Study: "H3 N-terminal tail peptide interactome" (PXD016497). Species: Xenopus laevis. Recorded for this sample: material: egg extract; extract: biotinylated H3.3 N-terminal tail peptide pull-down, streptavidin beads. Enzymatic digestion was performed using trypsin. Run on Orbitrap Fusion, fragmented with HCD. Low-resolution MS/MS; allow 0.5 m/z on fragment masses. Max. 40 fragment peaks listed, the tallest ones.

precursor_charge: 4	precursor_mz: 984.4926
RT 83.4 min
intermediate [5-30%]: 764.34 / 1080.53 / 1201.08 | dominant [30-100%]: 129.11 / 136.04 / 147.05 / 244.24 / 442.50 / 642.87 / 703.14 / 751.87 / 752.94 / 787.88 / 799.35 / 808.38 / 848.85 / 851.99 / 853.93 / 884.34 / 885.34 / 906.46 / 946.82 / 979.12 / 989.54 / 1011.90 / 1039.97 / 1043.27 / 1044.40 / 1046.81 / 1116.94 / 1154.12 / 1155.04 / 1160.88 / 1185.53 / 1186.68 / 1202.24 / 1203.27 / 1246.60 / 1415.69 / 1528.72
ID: AKGPFTTDSHQNFALSFQLTDVNTGASLTPHQTFVR at M+1 (85%)
PTMs: none; Molecular formula: C175H265N49O55; Neutral mass: 3933.941 Da (M+1 peak); Stretches of unproven order: A1-G3, P4-N12, F13-A14, L19-D21, N23-A26, S27-T29, P30-R36
Fragment assignments:
129.11  b3^2
642.87  b12^2
751.87  b14^2
808.38  b15^2
851.99  b16^2
884.34  y7
885.34  y7 13C
979.12  y18^2
989.54  b18^2
1043.27  y19^2
1080.53  y9-18
1116.94  y20^2
1154.12  b21^2
1185.53  y10
1528.72  y14